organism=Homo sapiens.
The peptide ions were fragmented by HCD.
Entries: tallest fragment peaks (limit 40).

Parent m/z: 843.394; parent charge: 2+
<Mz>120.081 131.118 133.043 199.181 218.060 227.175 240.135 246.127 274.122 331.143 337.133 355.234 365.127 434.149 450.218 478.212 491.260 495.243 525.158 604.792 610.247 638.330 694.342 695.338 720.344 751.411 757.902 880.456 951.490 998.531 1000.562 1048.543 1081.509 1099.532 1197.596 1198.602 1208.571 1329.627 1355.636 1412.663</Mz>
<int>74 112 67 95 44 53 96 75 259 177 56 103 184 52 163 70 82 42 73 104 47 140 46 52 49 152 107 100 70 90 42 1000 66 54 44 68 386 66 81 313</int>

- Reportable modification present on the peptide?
  Yes, list carbamidomethylation on C2 and carbamidomethylation on C5.

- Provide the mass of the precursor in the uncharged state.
  1684.773 Da. Working: subtract the proton mass 1.00728 from the m/z, then multiply by 2.

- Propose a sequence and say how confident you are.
  LC[Carbamidomethyl]GFC[Carbamidomethyl]PAELFTNTR (very high)

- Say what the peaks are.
  120.08: immonium F
133.04: immonium C(cam)
218.06: int(C[Carbamidomethyl]G)
246.13: a2
274.12: b2
331.14: b3
365.13: int(C[Carbamidomethyl]GF)
450.22: a4
478.21: b4
491.26: y4
525.16: int(C[Carbamidomethyl]GFC[Carbamidomethyl])
604.79: y10^2
638.33: y5
751.41: y6
880.46: y7
951.49: y8
1048.54: y9
1208.57: y10
1355.64: y11
1412.66: y12

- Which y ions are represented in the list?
  y4, y5, y6, y7, y8, y9, y10, y11 and y12.

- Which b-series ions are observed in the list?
  b2, b3 and b4.

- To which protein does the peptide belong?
  Luc7-like protein 3 (LUC7L3, O95232), residues 39 to 52.